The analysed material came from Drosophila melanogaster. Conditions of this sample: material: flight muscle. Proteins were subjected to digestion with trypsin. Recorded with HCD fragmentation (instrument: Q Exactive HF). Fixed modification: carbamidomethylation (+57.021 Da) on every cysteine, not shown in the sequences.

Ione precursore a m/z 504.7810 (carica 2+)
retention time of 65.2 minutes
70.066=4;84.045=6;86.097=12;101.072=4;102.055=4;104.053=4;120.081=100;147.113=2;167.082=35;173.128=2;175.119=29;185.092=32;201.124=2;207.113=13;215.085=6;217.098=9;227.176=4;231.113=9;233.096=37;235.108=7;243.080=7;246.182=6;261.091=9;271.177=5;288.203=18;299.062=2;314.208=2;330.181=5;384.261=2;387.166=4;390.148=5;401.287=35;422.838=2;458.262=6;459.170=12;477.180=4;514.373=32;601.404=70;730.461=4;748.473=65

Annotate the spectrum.
120.081: Imm-F
601.404: y5
748.473: y6
233.096: a2
401.287: y3
514.373: y4
175.119: y1
288.203: y2
207.113: int FS-CO
86.097: Imm-L/I
261.091: b2
217.098: int FS-H2O
235.108: int FS
243.080: b2-H2O
84.045: Imm-E-H2O
271.177: y2-NH3
390.148: b3-H2O
477.180: b4-H2O
102.055: a1
104.053: Imm-M
730.461: y6-H2O
227.176: int LL
173.128: int SL-CO
384.261: y3-NH3
314.208: int SLL
201.124: int SL

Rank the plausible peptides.
EMFSLLLR, confident, 99%

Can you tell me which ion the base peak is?
Assignment for m/z 120.081: Imm-F, i.e. the immonium ion of phenylalanine.